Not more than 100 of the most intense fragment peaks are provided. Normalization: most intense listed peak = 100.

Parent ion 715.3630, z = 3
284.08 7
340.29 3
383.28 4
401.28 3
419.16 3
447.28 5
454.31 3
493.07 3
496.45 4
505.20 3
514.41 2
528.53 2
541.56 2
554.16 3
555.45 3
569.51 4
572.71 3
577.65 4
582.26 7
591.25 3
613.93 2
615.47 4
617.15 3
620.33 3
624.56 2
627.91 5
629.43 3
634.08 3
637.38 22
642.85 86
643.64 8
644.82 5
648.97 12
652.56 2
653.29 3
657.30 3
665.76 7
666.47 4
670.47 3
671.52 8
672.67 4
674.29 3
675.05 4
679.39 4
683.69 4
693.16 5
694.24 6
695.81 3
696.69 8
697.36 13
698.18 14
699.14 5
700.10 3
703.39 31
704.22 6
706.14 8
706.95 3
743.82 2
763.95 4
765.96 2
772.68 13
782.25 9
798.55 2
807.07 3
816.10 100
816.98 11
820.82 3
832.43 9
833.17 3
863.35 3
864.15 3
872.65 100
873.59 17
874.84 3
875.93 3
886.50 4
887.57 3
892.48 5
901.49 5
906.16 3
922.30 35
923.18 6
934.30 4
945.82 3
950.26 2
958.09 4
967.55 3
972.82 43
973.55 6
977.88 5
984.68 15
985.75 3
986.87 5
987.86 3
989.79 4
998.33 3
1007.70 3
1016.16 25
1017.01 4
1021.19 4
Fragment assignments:
772.68: y12(2+)
816.10: y13(2+)
872.65: y14(2+)
922.30: y15(2+)
972.82: y16(2+)
648.97: y16(3+)
1016.16: y17(2+)
401.28: b4
514.41: b5
892.48: b8
Best candidate: ISTVISQYDEDVKYDLQK [0.99]
Modifications: none
Elemental formula: C95H150N22O34
Monoisotopic mass: 2143.0685 Da
Explained intensity: 39%
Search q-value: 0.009
From protein: Uncharacterized protein (SAMN02745229_02497, A0A1M5ZNI9)
Taxon: Butyrivibrio fibrisolvens
Precursor neutral mass: 2143.067 Da

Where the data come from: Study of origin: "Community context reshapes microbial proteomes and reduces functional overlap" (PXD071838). Digested with trypsin. Fragmentation technique: CID. The fragment scans are low resolution (about ±0.5 m/z).